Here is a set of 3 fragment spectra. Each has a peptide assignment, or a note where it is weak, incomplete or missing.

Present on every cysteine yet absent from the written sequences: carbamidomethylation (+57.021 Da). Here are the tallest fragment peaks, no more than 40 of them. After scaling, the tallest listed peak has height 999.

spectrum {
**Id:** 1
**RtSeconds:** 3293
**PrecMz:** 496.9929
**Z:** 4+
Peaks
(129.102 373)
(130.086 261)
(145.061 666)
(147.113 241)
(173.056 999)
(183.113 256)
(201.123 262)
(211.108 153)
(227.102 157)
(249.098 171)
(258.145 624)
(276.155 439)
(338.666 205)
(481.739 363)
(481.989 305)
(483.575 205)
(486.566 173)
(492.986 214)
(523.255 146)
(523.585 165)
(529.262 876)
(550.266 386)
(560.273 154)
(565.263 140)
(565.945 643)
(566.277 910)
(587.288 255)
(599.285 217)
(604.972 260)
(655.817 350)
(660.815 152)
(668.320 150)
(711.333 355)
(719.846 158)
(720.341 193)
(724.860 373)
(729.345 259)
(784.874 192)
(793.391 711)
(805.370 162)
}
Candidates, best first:
1) (carb)-EVQHLRTCIEERDEK: 70%
Measured neutral mass: 1983.942 Da
Fragment assignments: y1-H2O at 129.102, y1-NH3 at 130.086, a1 at 145.061, y1 at 147.113, b1 at 173.056, y2-H2O at 258.145, y2 at 276.155, y5²⁺ at 338.666, y11³⁺ at 483.575, y12³⁺ at 529.262, y14³⁺ at 604.972, y10²⁺ at 668.320, b11-NH3²⁺ at 711.333, b11²⁺ at 719.846, b11²⁺ M+1 at 720.341, y11²⁺ at 724.860, y12-NH3²⁺ at 784.874, y12²⁺ at 793.391, y6 at 805.370

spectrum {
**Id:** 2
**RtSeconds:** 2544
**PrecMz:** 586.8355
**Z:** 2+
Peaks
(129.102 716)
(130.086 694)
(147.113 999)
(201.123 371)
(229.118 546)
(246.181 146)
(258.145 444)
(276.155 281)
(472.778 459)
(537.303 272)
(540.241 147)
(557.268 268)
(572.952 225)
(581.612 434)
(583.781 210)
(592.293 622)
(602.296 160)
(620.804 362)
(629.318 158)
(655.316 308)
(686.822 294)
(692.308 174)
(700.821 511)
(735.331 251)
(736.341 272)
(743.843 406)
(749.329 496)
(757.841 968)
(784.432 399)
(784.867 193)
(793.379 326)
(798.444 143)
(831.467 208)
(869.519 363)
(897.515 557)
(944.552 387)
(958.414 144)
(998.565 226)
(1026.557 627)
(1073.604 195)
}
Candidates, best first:
1) VEIARQSIEK: 99%
Mods: none; Chemical formula: C50H89N15O17; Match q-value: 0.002; Measured neutral mass: 1171.656 Da; Specificity: one end was not made by the enzyme
Fragment assignments: y1-H2O at 129.102, y1-NH3 at 130.086, y1 at 147.113, a2 at 201.123, b2 at 229.118, y2-H2O at 258.145, y2 at 276.155, y8²⁺ at 472.778, y9²⁺ at 537.303, b7 at 784.432, y7 at 831.467, a8 at 869.519, b8 at 897.515, y8 at 944.552, a9 at 998.565, b9 at 1026.557, y9 at 1073.604

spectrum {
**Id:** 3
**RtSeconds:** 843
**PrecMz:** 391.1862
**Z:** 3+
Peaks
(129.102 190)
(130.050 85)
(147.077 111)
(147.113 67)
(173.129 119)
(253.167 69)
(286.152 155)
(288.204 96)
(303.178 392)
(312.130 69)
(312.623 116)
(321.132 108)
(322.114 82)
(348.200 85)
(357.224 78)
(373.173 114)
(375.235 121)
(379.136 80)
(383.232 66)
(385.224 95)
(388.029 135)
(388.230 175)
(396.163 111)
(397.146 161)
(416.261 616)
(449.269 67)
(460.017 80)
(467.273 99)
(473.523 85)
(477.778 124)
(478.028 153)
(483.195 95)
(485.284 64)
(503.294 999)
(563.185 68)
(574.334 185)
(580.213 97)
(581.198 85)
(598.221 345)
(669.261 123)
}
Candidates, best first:
1) SNHGSDASLRQ: 99%
Mods: none; Chemical formula: C45H74N18O19; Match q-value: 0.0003; Measured neutral mass: 1170.537 Da; Specificity: one end was not made by the enzyme
Fragment assignments: y1-NH3 at 130.050, y1 at 147.077, y2-NH3 at 286.152, y2 at 303.178, b3-H2O at 321.132, b3-NH3 at 322.114, internal SLR at 357.224, b4-NH3 at 379.136, b4 at 396.163, internal HGSD at 397.146, y3 at 416.261, b5 at 483.195, y4-H2O at 485.284, y4 at 503.294, y5 at 574.334, b6-H2O at 580.213, b6-NH3 at 581.198, b6 at 598.221, b7 at 669.261

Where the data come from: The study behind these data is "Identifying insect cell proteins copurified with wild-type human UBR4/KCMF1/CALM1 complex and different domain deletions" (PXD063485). The sample is from Trichoplusia ni. Sample details: strain: High Five cells; material: purified recombinant human UBR4/KCMF1/CALM1 complex with copurified insect proteins; extract: HisTrap affinity and size-exclusion purification. For digestion, trypsin was used. Fragmentation was carried out by HCD, with Orbitrap Exploris 480 as the instrument.